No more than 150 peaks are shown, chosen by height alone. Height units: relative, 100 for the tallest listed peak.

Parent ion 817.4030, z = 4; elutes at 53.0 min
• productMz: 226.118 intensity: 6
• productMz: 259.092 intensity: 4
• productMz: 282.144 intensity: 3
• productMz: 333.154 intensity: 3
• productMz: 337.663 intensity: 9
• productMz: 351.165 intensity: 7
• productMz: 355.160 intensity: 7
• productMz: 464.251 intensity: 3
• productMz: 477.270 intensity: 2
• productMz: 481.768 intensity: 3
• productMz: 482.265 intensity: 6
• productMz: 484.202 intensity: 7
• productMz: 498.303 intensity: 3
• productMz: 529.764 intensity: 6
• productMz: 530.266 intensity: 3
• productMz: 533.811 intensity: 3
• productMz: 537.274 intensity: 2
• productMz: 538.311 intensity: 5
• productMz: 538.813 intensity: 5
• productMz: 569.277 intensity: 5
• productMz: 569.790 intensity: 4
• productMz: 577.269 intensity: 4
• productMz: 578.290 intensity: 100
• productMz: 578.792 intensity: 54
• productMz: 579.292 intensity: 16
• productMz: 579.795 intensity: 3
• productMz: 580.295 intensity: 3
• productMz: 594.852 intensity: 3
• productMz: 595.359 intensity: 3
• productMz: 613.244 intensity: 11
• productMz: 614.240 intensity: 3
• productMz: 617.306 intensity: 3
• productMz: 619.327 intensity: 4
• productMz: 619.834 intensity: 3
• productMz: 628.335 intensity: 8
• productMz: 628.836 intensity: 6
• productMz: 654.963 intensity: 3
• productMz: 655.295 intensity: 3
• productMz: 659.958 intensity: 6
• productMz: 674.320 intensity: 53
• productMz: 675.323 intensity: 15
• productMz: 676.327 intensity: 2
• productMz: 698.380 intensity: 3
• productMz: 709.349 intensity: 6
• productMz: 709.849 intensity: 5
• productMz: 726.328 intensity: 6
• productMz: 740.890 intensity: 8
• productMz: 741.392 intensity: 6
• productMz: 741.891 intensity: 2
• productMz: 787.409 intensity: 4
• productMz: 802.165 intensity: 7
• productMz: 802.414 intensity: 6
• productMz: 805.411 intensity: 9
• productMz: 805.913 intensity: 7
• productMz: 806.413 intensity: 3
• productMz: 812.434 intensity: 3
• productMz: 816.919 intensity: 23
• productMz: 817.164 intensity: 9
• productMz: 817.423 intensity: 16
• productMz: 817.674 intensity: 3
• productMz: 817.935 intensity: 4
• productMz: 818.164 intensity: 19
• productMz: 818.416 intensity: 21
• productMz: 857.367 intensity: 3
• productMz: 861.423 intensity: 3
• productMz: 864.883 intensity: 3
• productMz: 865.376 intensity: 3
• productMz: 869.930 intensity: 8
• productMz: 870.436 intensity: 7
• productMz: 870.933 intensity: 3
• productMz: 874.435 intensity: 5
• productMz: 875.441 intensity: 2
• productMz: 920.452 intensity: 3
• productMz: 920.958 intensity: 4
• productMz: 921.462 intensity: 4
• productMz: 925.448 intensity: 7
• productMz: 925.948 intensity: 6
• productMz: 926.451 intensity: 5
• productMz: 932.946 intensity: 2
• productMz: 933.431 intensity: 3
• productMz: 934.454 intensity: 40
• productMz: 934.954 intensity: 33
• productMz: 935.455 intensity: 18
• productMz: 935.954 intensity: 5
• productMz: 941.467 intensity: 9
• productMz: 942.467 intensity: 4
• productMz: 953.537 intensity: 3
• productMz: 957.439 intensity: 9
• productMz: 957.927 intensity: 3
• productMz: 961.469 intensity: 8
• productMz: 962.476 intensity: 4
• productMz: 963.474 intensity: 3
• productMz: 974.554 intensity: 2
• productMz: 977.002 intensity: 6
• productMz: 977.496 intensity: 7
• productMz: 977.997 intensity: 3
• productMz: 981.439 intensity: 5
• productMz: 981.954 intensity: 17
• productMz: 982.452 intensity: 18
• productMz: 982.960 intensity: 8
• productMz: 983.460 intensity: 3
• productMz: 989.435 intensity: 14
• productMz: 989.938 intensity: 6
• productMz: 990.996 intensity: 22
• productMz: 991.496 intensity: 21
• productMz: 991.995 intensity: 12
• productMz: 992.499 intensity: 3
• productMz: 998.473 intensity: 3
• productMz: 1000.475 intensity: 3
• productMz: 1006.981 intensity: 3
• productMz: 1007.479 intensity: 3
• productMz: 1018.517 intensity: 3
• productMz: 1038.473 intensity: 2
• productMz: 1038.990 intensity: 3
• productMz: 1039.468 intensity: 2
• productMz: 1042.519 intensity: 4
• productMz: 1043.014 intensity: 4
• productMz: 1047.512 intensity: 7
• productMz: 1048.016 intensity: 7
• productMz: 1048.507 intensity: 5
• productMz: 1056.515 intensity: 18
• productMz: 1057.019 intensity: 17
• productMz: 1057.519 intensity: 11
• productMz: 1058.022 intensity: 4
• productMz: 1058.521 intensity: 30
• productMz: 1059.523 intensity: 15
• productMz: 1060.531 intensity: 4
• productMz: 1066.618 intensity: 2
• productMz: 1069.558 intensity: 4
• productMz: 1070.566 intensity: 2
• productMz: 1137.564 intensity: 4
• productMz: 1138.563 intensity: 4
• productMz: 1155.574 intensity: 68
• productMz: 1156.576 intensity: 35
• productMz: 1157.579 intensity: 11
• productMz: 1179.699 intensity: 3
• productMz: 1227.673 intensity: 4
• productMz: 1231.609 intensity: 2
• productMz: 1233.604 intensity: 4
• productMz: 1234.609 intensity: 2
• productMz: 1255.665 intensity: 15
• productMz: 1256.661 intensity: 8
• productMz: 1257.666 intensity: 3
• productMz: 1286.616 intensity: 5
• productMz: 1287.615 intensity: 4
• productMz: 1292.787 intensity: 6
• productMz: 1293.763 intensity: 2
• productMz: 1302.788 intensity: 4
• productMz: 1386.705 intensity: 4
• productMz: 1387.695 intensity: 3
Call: VRIEAENEKSVPQEEEIMPPSSLPSNNSR, high
Formula: C136H224N40O51S
Calculated monoisotopic mass: 3265.5885 Da
Precursor mass error: -1.7 ppm
Share of listed intensity explained: 70%
Bonds covered: 17 of 28
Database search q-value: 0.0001
Source protein: Fragile X messenger ribonucleoprotein 1 (Fmr1, P35922)
Protein positions: 316-344
Order not shown by the fragments: V1-E4, A5-E6, N7-E8, S10-V11, P12-Q13, S25-R29
Ion assignments: internal-PQ (226.12), internal-EE (259.09), internal-PPS (282.14), y6(2+) (337.66), internal-PQE (355.16), internal-PQEE (484.20), b4 (498.30), y10(2+) (529.76), y10(2+)+i (530.27), b14(3+) (537.27), b10-18(2+) (569.79), y5 (577.27), y11(2+) (578.29), y11(2+)+i (578.79), y11(2+)+2i (579.29), y11(2+)+3i (579.80), internal-PQEEE (613.24), b11-18(2+) (619.33), b11-18(2+)+i (619.83), b11(2+) (628.34), b11(2+)+i (628.84), y6 (674.32), y6+i (675.32), y6+2i (676.33), b6 (698.38), internal-PQEEEI (726.33), b13(2+) (740.89), b13(2+)+i (741.39), b13(2+)+2i (741.89), y7 (787.41), b14(2+) (805.41), b14(2+)+i (805.91), b14(2+)+2i (806.41), b15-17(2+) (861.42), b15(2+) (869.93), b15(2+)+i (870.44), b15(2+)+2i (870.93), y8 (874.44), y8+i (875.44), b16-18(2+) (925.45), b16-18(2+)+i (925.95), b16-18(2+)+2i (926.45), b16(2+) (934.45), b16(2+)+i (934.95), b16(2+)+2i (935.46), b16(2+)+3i (935.95), b8 (941.47), b8+i (942.47), y9 (961.47), y9+i (962.48), y9+2i (963.47), b17(2+) (991.00), b17(2+)+i (991.50), b17(2+)+2i (992.00), b17(2+)+3i (992.50), b18-18(2+) (1047.51), b18-18(2+)+i (1048.02), b18(2+) (1056.52), b18(2+)+i (1057.02), b18(2+)+2i (1057.52), b18(2+)+3i (1058.02), y10 (1058.52), y10+i (1059.52), y10+2i (1060.53), b9 (1069.56), b9+i (1070.57), y11-18 (1137.56), y11-18+i (1138.56), y11 (1155.57), y11+i (1156.58), y11+2i (1157.58), a11 (1227.67), b11 (1255.67), b11+i (1256.66), b11+2i (1257.67), y12 (1286.62), y12+i (1287.62)

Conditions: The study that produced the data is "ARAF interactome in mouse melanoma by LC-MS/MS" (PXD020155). The material is from Mus musculus. The study asks which proteins bind ARAF in NRAS-mutated mouse melanoma cells. Endogenous ARAF was immunoprecipitated from ARAF-only cells (BRAF and CRAF double knockout, 5 replicates) and from control cells with shRNA knockdown of ARAF (4 replicates). The immune complexes were compared by label-free quantitative LC-MS/MS. Sample conditions: strain: NRAS-mutated mouse melanoma cells; material: cultured melanoma cells; medium: HAM F-12 with 10% fetal bovine serum; extract: anti-ARAF immunoprecipitation, on-bead tryptic digest. The protease here was trypsin. Tandem mass spectra were obtained on Q Exactive HF-X by means of HCD fragmentation.